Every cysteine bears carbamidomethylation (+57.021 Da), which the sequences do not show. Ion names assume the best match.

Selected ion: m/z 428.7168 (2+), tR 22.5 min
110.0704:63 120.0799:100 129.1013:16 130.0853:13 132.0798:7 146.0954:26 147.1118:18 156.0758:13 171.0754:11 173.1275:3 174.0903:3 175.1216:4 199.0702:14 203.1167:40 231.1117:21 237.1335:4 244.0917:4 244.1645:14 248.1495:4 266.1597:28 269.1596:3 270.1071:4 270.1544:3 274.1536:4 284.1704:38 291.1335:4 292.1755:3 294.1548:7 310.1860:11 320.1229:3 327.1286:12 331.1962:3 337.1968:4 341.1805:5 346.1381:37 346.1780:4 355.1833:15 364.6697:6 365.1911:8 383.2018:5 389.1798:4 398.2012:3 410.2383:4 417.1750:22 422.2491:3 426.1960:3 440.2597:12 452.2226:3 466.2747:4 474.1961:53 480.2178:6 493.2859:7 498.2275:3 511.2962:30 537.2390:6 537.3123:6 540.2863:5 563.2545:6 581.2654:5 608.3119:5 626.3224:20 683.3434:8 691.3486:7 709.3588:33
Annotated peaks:
  147.1118 y1 +K
  284.1704 y2 +H
  440.2597 y4 +GV
  511.2962 y5 +A
  626.3224 y6 +D
  683.3434 y7 +G
  174.0903 b1 +(+26.02)-F
  231.1117 b2 +G
  346.1381 b3 +D
  417.1750 b4 +A
  474.1961 b5 +G
  129.1013 y1-H2O
  130.0853 y1-NH3
  266.1597 y2-H2O
  422.2491 y4-H2O
  608.3119 y6-H2O
  146.0954 a1
  203.1167 a2
  389.1798 a4
  237.1335 internal VH
  244.0917 internal GDA
  294.1548 internal GVH
  365.1911 internal AGVH
  110.0704 imm(H)
  120.0799 imm(F)
Best match: (+26.02)-FGDAGVHK
Estimated probability: 65%
Neutral mass: 855.419 Da

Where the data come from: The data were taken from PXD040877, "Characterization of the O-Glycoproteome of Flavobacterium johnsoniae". Sample: Flavobacterium johnsoniae UW101. Experimental condition: strain: UW101; material: soluble fraction; extract: SDS-PAGE gel bands, trypsin digest. The peptides result from digestion with trypsin. Recorded on Orbitrap Fusion Lumos.